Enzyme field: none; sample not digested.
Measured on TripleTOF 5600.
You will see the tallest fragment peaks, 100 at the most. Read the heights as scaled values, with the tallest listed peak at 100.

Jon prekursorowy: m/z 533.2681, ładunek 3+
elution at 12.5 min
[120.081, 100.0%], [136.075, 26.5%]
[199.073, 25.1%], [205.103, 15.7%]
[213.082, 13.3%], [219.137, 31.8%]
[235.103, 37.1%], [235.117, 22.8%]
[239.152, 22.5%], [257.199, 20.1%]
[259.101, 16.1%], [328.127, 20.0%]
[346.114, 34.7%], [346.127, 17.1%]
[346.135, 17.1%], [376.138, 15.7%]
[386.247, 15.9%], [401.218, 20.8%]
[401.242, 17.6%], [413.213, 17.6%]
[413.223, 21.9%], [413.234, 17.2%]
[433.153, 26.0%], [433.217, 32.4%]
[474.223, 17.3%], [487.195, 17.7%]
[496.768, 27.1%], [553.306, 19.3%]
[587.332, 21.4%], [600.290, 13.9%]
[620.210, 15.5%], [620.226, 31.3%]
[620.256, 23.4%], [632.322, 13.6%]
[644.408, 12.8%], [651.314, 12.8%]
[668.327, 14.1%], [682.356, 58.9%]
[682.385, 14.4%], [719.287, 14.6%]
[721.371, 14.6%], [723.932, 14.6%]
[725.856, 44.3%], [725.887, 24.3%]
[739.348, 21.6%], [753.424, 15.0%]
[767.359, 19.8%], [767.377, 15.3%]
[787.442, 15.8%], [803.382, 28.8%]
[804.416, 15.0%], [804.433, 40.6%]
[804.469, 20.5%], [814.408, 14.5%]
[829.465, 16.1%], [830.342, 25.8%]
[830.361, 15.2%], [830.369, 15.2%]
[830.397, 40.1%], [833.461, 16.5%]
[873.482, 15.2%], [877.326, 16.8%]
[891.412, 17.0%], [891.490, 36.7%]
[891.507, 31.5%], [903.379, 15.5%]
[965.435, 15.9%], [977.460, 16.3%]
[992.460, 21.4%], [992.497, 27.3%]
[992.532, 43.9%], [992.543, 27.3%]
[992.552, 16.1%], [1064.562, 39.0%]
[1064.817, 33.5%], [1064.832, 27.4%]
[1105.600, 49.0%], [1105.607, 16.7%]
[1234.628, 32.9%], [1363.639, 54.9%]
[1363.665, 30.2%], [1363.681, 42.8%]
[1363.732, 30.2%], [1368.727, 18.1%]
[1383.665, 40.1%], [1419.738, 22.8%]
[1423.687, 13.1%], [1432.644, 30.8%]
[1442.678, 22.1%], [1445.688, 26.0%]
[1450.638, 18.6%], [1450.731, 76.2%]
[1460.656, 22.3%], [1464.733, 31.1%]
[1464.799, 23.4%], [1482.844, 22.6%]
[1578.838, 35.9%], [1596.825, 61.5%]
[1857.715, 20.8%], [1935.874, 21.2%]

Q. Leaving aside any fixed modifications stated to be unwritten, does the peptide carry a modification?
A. No modification to report.

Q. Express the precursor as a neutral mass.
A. Applying (m/z − 1.00728) × 3 yields 1596.782 Da.

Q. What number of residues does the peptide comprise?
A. 14 residues long.

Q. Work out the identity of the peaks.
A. 644.408 y5, 804.433 y7 +GC, 891.490 y8 +S, 992.532 y9 +T, 496.768 y9^2, 1105.600 y10 +I, 553.306 y10^2, 1234.628 y11 +E, 1363.681 y12 +E, 682.356 y12^2, 1450.731 y13 +S, 725.856 y13^2, 235.103 b2 +FS, 257.199 y2-H2O, 386.247 y3-NH3, 787.442 y7-NH3, 873.482 y8-H2O, 346.135 b3-H2O, 346.127 SEE internal, 120.081 immonium F

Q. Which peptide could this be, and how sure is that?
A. FSEEITSGCQLQKK
ID confidence: high, 99%

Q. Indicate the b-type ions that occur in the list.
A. b2.

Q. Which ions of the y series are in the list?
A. y5, y7, y8, y9, y10, y11, y12 and y13.

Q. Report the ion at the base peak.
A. The ion at m/z 120.081 is immonium F, corresponding to the immonium ion of phenylalanine.

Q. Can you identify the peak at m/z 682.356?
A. m/z 682.356: y12^2, the last 12 residues (EEITSGCQLQKK), charge 2+.